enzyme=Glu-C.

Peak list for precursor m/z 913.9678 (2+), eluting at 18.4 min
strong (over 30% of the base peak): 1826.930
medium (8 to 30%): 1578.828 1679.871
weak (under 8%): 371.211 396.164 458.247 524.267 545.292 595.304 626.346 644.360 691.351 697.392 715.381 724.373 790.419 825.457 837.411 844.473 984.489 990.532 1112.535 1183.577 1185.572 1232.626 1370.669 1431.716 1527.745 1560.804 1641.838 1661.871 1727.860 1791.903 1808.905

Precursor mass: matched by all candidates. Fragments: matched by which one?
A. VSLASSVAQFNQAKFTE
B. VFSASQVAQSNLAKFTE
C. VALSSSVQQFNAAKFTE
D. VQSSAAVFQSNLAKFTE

Choose A, VSLASSVAQFNQAKFTE. Compare the matched b and y ions: 14 for A, 7 for B, 9 for C and 7 for D.

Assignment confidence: almost certain
Ions assigned: 524.267 = y4+, 545.292 = b6+, 595.304 = y5+, 626.346 = b7-H2O+, 644.360 = b7+, 697.392 = b8-H2O+, 837.411 = y7+, 984.489 = y8+, 990.532 = b10+, 1112.535 = y9+, 1183.577 = y10+, 1232.626 = b12+, 1527.745 = y14+, 1560.804 = b15-H2O+, 1578.828 = b15+, 1661.871 = b16-H2O+, 1679.871 = b16+, 1727.860 = y16+, 1826.930 = prec+